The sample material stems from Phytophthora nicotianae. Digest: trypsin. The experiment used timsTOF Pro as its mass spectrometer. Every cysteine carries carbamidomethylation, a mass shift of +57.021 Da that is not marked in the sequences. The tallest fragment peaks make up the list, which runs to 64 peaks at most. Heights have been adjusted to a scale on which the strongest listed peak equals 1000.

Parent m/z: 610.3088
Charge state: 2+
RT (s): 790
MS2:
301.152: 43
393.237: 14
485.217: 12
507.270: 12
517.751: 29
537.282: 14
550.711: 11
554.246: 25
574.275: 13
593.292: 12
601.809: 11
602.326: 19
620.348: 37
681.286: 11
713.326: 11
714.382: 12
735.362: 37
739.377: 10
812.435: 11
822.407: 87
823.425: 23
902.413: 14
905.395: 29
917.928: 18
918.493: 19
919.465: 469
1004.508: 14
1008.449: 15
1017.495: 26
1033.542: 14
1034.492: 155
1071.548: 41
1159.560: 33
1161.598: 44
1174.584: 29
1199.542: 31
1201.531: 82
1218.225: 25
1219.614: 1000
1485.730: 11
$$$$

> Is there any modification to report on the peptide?
The answer is no.

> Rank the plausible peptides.
GKDPSDLNAFR, high, 99%

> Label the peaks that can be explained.
1219.614 prec
919.465 y8
1034.492 y9
822.407 y7
301.152 b3
620.348 y5
517.751 y9(2+)
507.270 y4

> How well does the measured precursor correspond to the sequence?
Error +3.1 ppm vs. calculated m/z 610.3069.

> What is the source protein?
Sorting nexin-2 (AM588_10006874, A0A0W8DHQ2), residues 460 to 470; number of other genes with the same peptide: 2.

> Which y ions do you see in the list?
y4, y5, y7, y8 and y9.